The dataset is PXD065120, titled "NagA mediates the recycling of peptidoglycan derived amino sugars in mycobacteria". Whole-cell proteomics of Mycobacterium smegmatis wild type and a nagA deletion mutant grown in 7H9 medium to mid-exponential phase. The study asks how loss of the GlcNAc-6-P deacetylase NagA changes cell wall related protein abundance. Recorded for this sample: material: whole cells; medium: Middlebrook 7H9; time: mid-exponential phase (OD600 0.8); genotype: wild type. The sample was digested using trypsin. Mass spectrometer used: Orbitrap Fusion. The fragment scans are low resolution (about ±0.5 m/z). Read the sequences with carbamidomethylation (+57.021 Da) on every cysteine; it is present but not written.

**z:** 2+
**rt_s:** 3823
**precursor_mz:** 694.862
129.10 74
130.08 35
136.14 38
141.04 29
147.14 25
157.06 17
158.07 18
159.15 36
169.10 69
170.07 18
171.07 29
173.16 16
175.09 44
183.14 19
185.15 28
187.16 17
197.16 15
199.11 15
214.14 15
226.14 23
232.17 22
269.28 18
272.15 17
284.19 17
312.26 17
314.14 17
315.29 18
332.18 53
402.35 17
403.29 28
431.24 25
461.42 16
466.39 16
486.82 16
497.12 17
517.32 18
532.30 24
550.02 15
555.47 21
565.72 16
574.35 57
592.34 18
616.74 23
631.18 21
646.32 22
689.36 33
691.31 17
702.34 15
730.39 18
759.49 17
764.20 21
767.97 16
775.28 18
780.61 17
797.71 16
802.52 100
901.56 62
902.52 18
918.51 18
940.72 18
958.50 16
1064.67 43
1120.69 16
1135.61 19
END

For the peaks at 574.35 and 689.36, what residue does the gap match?
With a residue mass of 115.03, aspartate (D) matches the gap of 115.01.

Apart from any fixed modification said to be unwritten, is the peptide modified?
None.

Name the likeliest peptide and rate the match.
GVPAYVLDGDNLR (0.99)

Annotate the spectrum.
802.52 (y7); 129.10 (a2); 901.56 (y8); 574.35 (y5); 175.09 (y1); 1064.67 (y9); 136.14 (imm Y); 689.36 (y6); 226.14 (a3); 1135.61 (y10); 902.52 (y8 iso1); 517.32 (y4); 402.35 (y3)

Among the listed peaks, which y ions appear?
y1, y3, y4, y5, y6, y7, y8, y9 and y10.

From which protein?
Multifunctional fusion protein (cysNC, A0R241), residues 474 to 486.